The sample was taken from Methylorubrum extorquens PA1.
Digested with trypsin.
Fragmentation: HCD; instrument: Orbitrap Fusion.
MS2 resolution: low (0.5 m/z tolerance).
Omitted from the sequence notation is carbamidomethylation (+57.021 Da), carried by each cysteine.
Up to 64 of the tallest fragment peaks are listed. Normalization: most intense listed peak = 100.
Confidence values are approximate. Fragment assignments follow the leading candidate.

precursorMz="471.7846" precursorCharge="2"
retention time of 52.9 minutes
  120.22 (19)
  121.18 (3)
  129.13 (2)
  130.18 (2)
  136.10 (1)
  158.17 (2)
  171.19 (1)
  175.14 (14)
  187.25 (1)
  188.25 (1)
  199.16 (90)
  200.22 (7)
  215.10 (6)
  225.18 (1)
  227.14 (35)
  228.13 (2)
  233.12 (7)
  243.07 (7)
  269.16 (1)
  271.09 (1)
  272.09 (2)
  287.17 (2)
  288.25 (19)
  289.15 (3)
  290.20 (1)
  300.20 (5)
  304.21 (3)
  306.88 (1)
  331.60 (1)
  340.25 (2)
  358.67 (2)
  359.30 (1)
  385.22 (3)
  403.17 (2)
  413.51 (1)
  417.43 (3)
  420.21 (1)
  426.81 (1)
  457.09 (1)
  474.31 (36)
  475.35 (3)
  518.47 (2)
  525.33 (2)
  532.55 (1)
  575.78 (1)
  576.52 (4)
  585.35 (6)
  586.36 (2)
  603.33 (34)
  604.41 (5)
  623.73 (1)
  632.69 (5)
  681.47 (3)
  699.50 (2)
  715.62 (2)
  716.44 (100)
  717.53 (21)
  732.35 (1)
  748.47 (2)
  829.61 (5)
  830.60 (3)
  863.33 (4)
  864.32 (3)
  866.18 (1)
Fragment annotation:
175.14 y1
304.21 y2
417.43 y3
474.31 y4
603.33 y5
716.44 y6
829.61 y7
227.14 b2
340.25 b3
158.17 y1-NH3
585.35 y5-H2O
699.50 y6-NH3
199.16 a2
475.35 y4 isotope
604.41 y5 isotope
717.53 y6 isotope
830.60 y7 isotope
Ranking:
1) LILEGIER, very high
Mods: none
Error: +0.1 ppm
Matched intensity: 72%
Cleavages seen: 7 of 7
Residues the ladder does not order: none